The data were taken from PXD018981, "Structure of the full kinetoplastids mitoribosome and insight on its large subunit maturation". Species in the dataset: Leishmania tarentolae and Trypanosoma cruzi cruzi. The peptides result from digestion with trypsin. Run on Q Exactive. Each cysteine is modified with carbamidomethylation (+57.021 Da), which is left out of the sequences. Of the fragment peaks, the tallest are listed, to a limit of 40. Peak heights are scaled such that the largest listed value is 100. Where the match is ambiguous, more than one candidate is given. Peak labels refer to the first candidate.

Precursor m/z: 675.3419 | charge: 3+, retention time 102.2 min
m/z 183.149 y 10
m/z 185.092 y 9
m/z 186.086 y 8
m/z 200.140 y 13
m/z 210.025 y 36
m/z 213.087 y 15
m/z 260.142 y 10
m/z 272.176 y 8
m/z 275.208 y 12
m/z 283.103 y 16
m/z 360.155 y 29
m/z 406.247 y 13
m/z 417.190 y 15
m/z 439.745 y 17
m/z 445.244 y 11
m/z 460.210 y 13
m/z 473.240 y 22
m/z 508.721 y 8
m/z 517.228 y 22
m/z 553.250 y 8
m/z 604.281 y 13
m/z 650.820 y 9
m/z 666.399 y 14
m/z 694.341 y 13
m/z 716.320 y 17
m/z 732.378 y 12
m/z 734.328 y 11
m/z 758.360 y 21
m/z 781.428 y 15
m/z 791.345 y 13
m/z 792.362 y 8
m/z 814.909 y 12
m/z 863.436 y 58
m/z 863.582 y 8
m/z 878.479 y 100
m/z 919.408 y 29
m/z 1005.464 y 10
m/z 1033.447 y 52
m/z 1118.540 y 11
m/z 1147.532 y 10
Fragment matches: 275.208 (y2 +KK), 406.247 (y3 +M), 666.399 (y5 +FI), 781.428 (y6 +D), 878.479 (y7 +P), 439.745 (y7(2+)), 417.190 (b3 +EMR), 734.328 (b6 +PGY), 791.345 (b7 +G), 919.408 (b8 +Q), 460.210 (b8(2+)), 1033.447 (b9 +N), 517.228 (b9(2+)), 553.250 (b5-H2O), 716.320 (b6-H2O), 508.721 (b9-NH3(2+)), 185.092 (internal PD-CO), 186.086 (internal GQ), 213.087 (internal PD), 260.142 (internal MK), 360.155 (internal PDF), 473.240 (internal LPDF), 604.281 (internal PDFIM), 732.378 (internal PDFIMK)
Sequence: EMRPGYGQNLPDFIMKK
Confidence in the match: 0.99
Other candidates: nothing close
Elemental formula: C90H142N24O25S2; Intensity explained: 65%; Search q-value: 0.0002; Observed mass: 2023.004 Da